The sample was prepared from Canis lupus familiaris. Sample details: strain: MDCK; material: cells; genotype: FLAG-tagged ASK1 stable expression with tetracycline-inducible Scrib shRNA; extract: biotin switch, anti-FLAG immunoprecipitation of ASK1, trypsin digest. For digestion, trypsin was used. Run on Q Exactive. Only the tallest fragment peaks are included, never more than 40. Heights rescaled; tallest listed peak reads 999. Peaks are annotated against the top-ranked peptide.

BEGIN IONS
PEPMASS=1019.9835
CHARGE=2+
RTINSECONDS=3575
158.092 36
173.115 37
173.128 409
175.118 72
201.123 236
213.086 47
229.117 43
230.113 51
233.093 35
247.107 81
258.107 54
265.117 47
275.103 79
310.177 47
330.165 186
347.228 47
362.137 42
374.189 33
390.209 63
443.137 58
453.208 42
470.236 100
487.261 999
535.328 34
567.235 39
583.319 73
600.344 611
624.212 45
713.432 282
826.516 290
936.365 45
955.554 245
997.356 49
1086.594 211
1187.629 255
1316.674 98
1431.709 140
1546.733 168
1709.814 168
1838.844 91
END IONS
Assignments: {"y1-NH3": 158.092, "a2": 173.128, "y1": 175.118, "b2": 201.123, "VE internal": 229.117, "TM internal": 233.093, "b3": 330.165, "ETM internal": 362.137, "y4": 390.209, "y5-NH3": 470.236, "y5": 487.261, "y6-NH3": 583.319, "y6": 600.344, "y7": 713.432, "y8": 826.516, "y9": 955.554, "y10": 1086.594, "y12": 1316.674, "y13": 1431.709, "y14": 1546.733, "y15": 1709.814, "y16": 1838.844}
Assignment: TVEYDDETMELILPSGAR
Probability correct: 99%
Mods: none; Error: -2.0 ppm; Explained intensity: 81%; Bond coverage: 13 of 17; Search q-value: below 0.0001